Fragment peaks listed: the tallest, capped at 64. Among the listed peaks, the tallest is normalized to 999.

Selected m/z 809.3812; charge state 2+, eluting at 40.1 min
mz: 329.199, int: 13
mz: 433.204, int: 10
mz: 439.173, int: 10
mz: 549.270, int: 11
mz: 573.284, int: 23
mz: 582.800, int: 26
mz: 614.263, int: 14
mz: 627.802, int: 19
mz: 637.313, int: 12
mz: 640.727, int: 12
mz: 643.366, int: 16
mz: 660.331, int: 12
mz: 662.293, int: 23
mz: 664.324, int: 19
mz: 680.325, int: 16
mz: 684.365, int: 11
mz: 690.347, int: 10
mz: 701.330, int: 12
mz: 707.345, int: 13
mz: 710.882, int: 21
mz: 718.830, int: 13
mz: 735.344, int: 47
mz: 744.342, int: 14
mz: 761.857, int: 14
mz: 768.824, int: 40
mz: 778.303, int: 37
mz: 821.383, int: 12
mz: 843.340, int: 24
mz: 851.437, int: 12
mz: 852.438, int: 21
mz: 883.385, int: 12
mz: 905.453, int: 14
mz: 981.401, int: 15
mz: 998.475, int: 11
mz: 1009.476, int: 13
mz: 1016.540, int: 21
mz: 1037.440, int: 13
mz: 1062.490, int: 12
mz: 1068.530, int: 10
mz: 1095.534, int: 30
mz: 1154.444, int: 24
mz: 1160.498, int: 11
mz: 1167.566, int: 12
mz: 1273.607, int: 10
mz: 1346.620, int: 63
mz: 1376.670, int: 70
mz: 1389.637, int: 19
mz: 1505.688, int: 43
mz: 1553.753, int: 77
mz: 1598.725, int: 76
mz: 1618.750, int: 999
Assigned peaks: 329.199 = y3 +GPR, 1160.498 = y10, 1389.637 = y12 +KT, 573.284 = b5, 883.385 = b7 +YM(ox), 433.204 = y8-NH3²⁺
Assignment: IDKTDYM(ox)VGSYGPR
Assignment confidence: 90%
Formula: C70H108N18O24S | Theoretical neutral mass: 1616.7505 Da | Error: -1.6 ppm | Backbone bonds with an ion: 5 of 13 | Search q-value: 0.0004 | From protein: Rho GDP-dissociation inhibitor 1 (ARHGDIA, P52565) | Position in protein: 139-152 | Taxon: Homo sapiens | Observed mass: 1616.748 Da

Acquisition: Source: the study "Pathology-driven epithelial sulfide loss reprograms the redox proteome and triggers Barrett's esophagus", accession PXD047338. Species sampled: Homo sapiens. The sample: material: esophageal biopsy. Proteolysis: trypsin. Measured on timsTOF Pro 2.